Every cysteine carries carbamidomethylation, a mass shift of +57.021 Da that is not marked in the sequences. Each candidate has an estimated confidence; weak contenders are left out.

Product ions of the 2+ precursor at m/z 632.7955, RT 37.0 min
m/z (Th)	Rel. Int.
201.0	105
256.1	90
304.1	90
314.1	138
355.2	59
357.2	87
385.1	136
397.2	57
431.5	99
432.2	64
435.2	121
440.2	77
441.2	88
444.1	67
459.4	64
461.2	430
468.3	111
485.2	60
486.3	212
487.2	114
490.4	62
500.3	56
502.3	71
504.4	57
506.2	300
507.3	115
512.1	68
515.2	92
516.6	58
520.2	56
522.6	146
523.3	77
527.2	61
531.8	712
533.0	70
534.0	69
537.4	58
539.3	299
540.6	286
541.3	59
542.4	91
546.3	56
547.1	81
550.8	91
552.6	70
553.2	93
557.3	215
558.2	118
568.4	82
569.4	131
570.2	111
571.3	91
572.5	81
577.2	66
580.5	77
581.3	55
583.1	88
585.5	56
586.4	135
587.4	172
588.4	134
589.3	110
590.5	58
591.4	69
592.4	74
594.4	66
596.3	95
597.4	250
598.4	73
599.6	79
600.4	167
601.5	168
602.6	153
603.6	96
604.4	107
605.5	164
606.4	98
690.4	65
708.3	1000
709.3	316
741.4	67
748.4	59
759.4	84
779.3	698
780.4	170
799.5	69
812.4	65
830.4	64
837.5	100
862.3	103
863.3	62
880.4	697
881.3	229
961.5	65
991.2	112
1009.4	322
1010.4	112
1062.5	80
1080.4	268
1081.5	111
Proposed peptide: ALAETASDAMER (confident)
Theoretical neutral mass: 1263.5765 Da
Explained intensity: 52%
Bonds covered: 9 of 11
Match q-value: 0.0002
Source protein: Aminopeptidase (TCDM_08696, V5D7P4)
Location: 721-732
Organism: Trypanosoma cruzi
Observed mass: 1263.576 Da
Stretches of unproven order: S7-D8, E11-R12
Annotated peaks:
  304.1 y2 +ER
  435.2 y3 +M
  506.2 y4 +A
  708.3 y6 +SD
  779.3 y7 +A
  880.4 y8 +T
  1009.4 y9 +E
  1080.4 y10 +A
  597.4 y11^2+ +L
  256.1 b3 +ALA
  385.1 b4 +E
  486.3 b5 +T
  557.3 b6 +A
  759.4 b8 +SD
  830.4 b9 +A
  961.5 b10 +M
  690.4 y6-18
  862.3 y8-18
  531.8 y10-18^2+
  468.3 b5-18
  539.3 b6-18
  741.4 b8-18
  812.4 b9-18
  357.2 a4
  507.3 y4 M+1
  709.3 y6 M+1
  780.4 y7 M+1
  881.3 y8 M+1
  1010.4 y9 M+1
  1081.5 y10 M+1

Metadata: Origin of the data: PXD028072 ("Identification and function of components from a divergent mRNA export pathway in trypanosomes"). Material from Trypanosoma cruzi Dm28c was analysed. Recorded for this sample: strain: Dm28c; genotype: wild type. Digestion was done with trypsin. Note that the instrument was LTQ Orbitrap XL ETD. MS2 resolution: low (0.5 m/z tolerance).